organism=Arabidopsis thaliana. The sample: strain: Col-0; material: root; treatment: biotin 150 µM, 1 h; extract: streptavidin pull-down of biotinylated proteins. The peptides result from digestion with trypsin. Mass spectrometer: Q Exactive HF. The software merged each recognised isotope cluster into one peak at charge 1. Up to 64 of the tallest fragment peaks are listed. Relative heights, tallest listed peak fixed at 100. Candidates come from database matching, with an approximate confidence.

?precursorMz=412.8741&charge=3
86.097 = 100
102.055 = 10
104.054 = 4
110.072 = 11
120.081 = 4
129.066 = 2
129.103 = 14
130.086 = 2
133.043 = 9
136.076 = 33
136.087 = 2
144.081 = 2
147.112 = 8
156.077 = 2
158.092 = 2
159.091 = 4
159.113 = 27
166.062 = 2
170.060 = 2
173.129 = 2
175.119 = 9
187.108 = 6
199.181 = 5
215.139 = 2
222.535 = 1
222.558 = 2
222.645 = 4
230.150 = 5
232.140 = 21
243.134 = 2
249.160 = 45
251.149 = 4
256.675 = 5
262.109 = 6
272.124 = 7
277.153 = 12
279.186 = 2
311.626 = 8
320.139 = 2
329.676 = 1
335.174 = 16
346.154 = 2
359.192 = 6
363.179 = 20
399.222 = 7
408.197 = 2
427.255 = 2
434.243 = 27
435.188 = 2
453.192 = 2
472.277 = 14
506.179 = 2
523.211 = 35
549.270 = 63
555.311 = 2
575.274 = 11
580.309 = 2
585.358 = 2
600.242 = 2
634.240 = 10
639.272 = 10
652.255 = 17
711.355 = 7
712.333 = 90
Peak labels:
y1 +R	175.119
y2 +G	232.140
y3 +M	363.179
y4 +C[+57.0215]	523.211
y4^2+	262.109
y5 +E	652.255
b2 +TK	230.150
b3 +E	359.192
b4 +L	472.277
b5 +L	585.358
y1-NH3	158.092
y3-NH3	346.154
y4-NH3	506.179
y5-H2O	634.240
immonium L/I	86.097
immonium E	102.055
immonium M	104.054
immonium C(cam)	133.043
Candidate: TKELLEC[+57.0215]MGR [near certain, 99%]
Modified residues: carbamidomethylation on C7; Chemical formula: C50H89N15O17S2; Precursor mass error: +0.2 ppm; Matched intensity: 37%; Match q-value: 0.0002; Order taken from the database: T1-K2